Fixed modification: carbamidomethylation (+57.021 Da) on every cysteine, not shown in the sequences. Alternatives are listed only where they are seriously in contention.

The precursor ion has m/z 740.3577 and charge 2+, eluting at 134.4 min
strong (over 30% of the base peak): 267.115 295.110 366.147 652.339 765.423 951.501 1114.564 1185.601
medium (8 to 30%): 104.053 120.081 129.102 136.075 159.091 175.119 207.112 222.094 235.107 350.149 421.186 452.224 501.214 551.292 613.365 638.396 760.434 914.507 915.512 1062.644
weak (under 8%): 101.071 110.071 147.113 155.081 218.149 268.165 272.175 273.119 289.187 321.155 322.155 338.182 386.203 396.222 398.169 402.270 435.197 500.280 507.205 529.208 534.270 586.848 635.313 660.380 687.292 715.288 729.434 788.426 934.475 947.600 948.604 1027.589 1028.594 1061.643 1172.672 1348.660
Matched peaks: 175.119 -> y1 +R, 338.182 -> y2 +Y, 452.224 -> y3 +N, 551.292 -> y4 +V, 652.339 -> y5 +T, 765.423 -> y6 +I, 951.501 -> y7 +W, 1114.564 -> y8 +Y, 1185.601 -> y9 +A, 1348.660 -> y10 +Y, 295.110 -> b2 +MY, 366.147 -> b3 +A, 529.208 -> b4 +Y, 715.288 -> b5 +W, 321.155 -> y2-NH3, 435.197 -> y3-NH3, 534.270 -> y4-NH3, 635.313 -> y5-NH3, 934.475 -> y7-NH3, 267.115 -> a2, 501.214 -> a4, 687.292 -> a5, 207.112 -> YA-CO internal, 235.107 -> YA internal, 322.155 -> YW-CO internal, 350.149 -> YW internal, 398.169 -> YAY internal, 421.186 -> AYW internal, 104.053 -> immonium M, 136.075 -> immonium Y, 159.091 -> immonium W
ID: MYAYWITVNYR
Match confidence: 0.99
Modified residues: none
Monoisotopic mass: 1478.7017 Da
Error: -0.5 ppm
Explained intensity: 80%
Backbone bonds with an ion: 10 of 10
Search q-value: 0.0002
Residues whose order the peaks leave open: none

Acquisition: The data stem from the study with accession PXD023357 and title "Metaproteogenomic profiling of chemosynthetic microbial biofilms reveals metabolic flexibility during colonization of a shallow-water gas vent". Recorded for this sample: organism: microbial mat metagenome (Epsilon- and Gammaproteobacteria); material: filamentous microbial biofilm; setting: shallow-water marine gas vent, about 3 m depth; extract: total protein, Laemmli buffer and urea, in-gel trypsin digest; method: label-free nanoLC-MS/MS, C18, Q Exactive HF, data-dependent acquisition. Peptides were generated by digestion with trypsin.